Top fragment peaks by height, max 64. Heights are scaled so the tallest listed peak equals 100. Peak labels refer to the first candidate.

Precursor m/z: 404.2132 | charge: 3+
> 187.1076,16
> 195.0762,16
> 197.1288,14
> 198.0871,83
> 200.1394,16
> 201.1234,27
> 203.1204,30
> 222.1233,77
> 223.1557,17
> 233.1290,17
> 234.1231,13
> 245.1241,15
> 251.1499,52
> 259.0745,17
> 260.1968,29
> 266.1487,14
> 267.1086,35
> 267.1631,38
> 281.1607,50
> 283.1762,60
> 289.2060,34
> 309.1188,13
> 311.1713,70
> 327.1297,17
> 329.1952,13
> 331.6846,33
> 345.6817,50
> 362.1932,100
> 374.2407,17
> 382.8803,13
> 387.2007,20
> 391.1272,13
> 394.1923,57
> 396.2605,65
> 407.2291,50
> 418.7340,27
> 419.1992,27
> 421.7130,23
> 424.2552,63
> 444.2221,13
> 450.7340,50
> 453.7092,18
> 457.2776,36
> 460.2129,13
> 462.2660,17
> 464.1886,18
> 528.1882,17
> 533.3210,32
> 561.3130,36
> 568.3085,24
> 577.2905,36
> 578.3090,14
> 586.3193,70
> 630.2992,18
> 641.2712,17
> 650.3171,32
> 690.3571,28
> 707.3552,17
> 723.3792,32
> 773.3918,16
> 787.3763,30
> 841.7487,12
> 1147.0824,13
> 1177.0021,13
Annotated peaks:
260.1968: y(2) +LK
374.2407: y(3) +N
650.3171: y(5) +EM[Oxidation]
787.3763: y(6) +H
394.1923: y(6)²⁺
450.7340: y(7)²⁺ +L
198.0871: b(3) +GT[Dehydrated]G
311.1713: b(4) +L
424.2552: b(5) +L
561.3130: b(6) +H
281.1607: b(6)²⁺
690.3571: b(7) +E
345.6817: b(7)²⁺
419.1992: b(8)²⁺ +M[Oxidation]
457.2776: y(4)-CH4SO
586.3193: y(5)-CH4SO
723.3792: y(6)-CH4SO
362.1932: y(6)-CH4SO²⁺
418.7340: y(7)-CH4SO²⁺
773.3918: b(8)-CH4SO
283.1762: a(4)
396.2605: a(5)
533.3210: a(6)
382.8803: prec-CH4SO³⁺
391.1272: internal-EM[Oxidation]N
528.1882: internal-HEM[Oxidation]N
Putative peptide: GT[Dehydrated]GLLHEM[Oxidation]NLK (prob. 0.80) / anything else (prob. 0.20)
Observed mass: 1209.618 Da

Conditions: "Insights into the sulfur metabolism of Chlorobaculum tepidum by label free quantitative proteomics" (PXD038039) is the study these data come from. The sample is from Chlorobaculum tepidum TLS. The sample: material: whole cell lysate; time: 40 hours post incubation. Digestion was done with trypsin. The fragments were produced by HCD.